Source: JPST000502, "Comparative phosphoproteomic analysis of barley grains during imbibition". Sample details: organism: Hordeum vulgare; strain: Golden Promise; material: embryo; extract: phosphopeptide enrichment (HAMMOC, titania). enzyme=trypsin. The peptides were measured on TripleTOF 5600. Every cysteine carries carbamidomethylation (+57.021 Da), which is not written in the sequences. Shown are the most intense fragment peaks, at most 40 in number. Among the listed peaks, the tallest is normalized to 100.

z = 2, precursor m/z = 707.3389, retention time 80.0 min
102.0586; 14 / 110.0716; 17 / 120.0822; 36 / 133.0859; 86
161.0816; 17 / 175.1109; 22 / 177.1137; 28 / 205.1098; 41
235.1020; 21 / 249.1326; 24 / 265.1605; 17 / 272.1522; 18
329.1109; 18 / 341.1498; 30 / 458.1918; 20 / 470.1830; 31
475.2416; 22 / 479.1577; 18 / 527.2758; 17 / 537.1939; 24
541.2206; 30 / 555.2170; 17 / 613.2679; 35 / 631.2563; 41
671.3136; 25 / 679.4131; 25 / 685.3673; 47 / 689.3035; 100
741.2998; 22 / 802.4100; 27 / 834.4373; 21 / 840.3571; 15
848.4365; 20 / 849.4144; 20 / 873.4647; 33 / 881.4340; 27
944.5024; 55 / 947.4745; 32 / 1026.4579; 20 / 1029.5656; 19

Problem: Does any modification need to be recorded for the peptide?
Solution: Yes, list cyclisation to pyroglutamate on the N-terminus.

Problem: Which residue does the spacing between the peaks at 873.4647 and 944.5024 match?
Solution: The gap comes to 71.0377. The residue that fits is alanine (A), residue mass 71.0371.

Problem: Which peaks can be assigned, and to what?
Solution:
341.1498: b4
470.1830: b5
475.2416: y3
541.2206: b6
741.2998: b8
802.4100: y6
840.3571: b9
873.4647: y7
944.5024: y8

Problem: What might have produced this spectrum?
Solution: (pyro)-QSAAEAAEVVWNR, confident, 99%

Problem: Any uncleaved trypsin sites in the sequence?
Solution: It has none.

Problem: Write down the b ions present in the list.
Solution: b4, b5, b6, b8 and b9.

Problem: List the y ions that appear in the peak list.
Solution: y3, y6, y7 and y8.